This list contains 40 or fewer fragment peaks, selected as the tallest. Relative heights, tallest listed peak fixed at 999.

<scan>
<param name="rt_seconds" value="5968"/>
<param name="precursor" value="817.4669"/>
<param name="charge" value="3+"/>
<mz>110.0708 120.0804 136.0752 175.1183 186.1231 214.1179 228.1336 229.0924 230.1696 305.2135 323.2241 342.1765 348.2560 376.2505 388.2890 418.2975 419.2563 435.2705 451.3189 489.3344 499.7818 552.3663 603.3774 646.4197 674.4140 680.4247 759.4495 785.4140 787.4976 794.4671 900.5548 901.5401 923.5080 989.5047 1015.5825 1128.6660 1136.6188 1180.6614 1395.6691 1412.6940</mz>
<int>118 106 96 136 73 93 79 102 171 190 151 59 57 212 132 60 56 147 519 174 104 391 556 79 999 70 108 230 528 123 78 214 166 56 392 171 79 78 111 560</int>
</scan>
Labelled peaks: y1+ 451.3189, y2+ 552.3663, y3+ 680.4247, y4+ 794.4671, y5+ 923.5080, y7+ 1136.6188, b1+ 376.2505, b2+ 489.3344, b3+ 603.3774, b4+ 674.4140, b5+ 787.4976, b6+ 901.5401, b7+ 1015.5825, b8+ 1128.6660, a1+ 348.2560, a4+ 646.4197, internal-VN-CO 186.1231, internal-VN 214.1179, internal-LN 228.1336, internal-NN 229.0924, internal-LNN 342.1765, cleaved tag 305.2135
Proposed peptide: (+304.21)-ALNALNNLSVNVENQTK(+304.21) (0.99)
Mods: a TMTpro tag on the N-terminus and a TMTpro tag on K17; Precursor mass error: +0.1 ppm; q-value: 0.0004; Observed mass: 2449.379 Da; Order not shown by the fragments: S9-V10, N11-V12

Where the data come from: Sample organism: Mus musculus. Conditions of this sample: material: chondrocytes; extract: total protein (unenriched); fraction: 01. The peptides result from digestion with trypsin. Which instrument? Orbitrap Fusion Lumos.